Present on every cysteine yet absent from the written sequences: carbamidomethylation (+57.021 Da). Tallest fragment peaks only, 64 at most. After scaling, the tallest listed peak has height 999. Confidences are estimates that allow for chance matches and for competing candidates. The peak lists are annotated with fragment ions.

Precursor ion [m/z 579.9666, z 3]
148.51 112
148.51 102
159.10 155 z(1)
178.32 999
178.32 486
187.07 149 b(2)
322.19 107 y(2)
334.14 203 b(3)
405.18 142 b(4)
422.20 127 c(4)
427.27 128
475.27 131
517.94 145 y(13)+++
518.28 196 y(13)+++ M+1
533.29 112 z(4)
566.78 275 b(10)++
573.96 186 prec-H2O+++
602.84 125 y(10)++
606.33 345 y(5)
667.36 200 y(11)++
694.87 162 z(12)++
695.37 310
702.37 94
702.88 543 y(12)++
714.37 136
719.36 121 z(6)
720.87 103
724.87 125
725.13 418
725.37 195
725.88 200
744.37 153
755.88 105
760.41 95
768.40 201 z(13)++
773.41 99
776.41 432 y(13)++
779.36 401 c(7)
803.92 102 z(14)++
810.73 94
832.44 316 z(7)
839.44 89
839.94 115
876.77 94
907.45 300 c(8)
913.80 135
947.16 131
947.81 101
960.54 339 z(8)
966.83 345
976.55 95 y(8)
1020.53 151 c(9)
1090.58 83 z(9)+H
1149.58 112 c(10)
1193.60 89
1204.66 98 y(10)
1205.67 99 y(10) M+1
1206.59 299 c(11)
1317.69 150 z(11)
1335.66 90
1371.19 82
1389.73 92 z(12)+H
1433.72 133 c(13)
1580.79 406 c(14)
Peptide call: DAFAEVEKLEGQVFR (prob. 0.99)
Mods: none
Calculated monoisotopic mass: 1736.8733 Da
Precursor error: +2.7 ppm
Bond coverage: 12 of 14
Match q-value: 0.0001

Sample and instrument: Recorded for this sample: organism: Homo sapiens; method: Orbitrap Fusion Lumos, trypsin digest, EThcD. The enzyme used for digestion was trypsin. Fragmentation method: EThcD.